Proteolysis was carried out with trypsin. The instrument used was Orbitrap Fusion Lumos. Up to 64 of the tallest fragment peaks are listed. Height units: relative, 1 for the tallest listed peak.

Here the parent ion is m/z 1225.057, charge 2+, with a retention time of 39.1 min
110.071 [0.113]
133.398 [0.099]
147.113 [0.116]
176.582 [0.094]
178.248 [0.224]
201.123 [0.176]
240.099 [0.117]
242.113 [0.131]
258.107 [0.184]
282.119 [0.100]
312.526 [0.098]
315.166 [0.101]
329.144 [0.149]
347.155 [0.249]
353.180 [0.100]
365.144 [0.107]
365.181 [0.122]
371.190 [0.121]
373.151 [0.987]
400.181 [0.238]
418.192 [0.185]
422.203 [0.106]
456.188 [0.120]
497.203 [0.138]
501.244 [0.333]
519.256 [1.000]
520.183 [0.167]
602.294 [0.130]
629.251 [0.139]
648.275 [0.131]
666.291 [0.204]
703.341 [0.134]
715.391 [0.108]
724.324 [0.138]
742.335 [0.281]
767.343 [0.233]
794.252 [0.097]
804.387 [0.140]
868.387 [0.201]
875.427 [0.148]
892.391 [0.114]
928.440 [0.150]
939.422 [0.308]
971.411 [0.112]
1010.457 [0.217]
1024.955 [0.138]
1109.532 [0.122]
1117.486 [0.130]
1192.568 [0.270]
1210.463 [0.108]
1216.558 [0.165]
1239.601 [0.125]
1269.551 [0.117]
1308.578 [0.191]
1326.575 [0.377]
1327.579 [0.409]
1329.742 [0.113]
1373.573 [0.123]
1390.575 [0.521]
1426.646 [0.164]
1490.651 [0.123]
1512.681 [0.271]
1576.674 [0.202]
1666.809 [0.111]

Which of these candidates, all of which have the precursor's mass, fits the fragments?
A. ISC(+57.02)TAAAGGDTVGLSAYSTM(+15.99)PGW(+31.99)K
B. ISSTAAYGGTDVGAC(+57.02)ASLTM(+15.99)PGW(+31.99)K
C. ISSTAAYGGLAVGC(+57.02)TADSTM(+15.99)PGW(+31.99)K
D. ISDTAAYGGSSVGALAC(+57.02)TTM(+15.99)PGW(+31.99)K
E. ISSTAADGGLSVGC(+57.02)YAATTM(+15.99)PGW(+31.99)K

E, peptide ISSTAADGGLSVGC(+57.02)YAATTM(+15.99)PGW(+31.99)K. b and y ions matched: 7 for A, 9 for B, 7 for C, 10 for D and 12 for E.

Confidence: high
Peak assignments: 147.113 -> y1 | 365.181 -> y2 | 422.203 -> y3 | 519.256 -> y4 | 666.291 -> y5 | 767.343 -> y6 | 868.387 -> y7 | 939.422 -> y8 | 1010.457 -> y9 | 1390.575 -> y12 | 1576.674 -> y14 | 201.123 -> b2 | 501.244 -> y4-H2O | 602.294 -> y5-CH4SO | 703.341 -> y6-CH4SO | 804.387 -> y7-CH4SO | 875.427 -> y8-CH4SO | 1109.532 -> y10-CH4SO | 1269.551 -> y11-CH4SO | 1326.575 -> y12-CH4SO | 1512.681 -> y14-CH4SO | 371.190 -> b4-H2O | 742.335 -> b9-H2O | 258.107 -> int(AAD) | 315.166 -> int(GGLS) | 347.155 -> int(SSTA) | 373.151 -> int(PGW(+31.99)) | 520.183 -> int(M(+15.99)PGW(+31.99)) | 1327.579 -> y12-CH4SO+i